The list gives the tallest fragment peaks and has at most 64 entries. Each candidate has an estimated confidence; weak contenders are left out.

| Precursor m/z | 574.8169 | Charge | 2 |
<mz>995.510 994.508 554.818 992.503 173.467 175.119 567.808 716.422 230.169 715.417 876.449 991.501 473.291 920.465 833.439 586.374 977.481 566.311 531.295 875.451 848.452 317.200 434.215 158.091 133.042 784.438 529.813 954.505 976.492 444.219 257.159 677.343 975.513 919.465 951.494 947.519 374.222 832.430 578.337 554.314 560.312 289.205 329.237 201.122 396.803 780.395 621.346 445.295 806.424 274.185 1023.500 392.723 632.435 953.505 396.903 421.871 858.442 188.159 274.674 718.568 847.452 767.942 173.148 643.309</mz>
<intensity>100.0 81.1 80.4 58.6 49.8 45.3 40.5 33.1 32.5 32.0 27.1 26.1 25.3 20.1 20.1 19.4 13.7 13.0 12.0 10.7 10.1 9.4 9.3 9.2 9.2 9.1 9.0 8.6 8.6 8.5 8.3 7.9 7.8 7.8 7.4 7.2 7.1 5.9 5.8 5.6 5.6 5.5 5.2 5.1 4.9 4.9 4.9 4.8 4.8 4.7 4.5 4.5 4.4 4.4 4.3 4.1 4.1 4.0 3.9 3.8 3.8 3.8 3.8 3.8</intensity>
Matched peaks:
m/z 175.119: y1
m/z 230.169: whole tag
m/z 715.417: b5
m/z 473.291: b3
m/z 586.374: b4
m/z 875.451: b6
m/z 317.200: b1
m/z 434.215: y3
m/z 158.091: y1-NH3
m/z 133.042: imm. C(cam)
m/z 257.159: y2-NH3
m/z 374.222: b2
m/z 832.430: y7
m/z 289.205: a1
m/z 445.295: a3
m/z 274.185: y2
m/z 847.452: a6
Proposed sequence: [TMT6plex]-SGVIEC[Carbamidomethyl]VR (prob. 99%)
Modified residues: a TMT 6/10/11-plex tag on the N-terminus and carbamidomethylation on C6
Elemental formula: C45[13C]4H86N13[15N]O15S
Intensity explained: 24%
Bond coverage: 7 of 7
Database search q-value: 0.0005
Source protein: Putative curved DNA-binding protein (CTHT_0023380, G0S4S7)
Position in protein: 309-316
Species: Chaetomium thermophilum
Precursor neutral mass: 1147.619 Da
Order taken from the database: none

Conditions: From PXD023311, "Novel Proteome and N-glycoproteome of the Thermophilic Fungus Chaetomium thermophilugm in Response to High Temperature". Sample: Thermochaetoides thermophila. Conditions of this sample: strain: CGMCC 3.17990; material: mycelium; medium: CCM medium; time: 3 days growth; temperature: 30, 50 and 55 °C mixed in one TMT set; fraction: 2. The proteins were cleaved with trypsin. Note that the data were acquired on Q Exactive Plus with HCD fragmentation.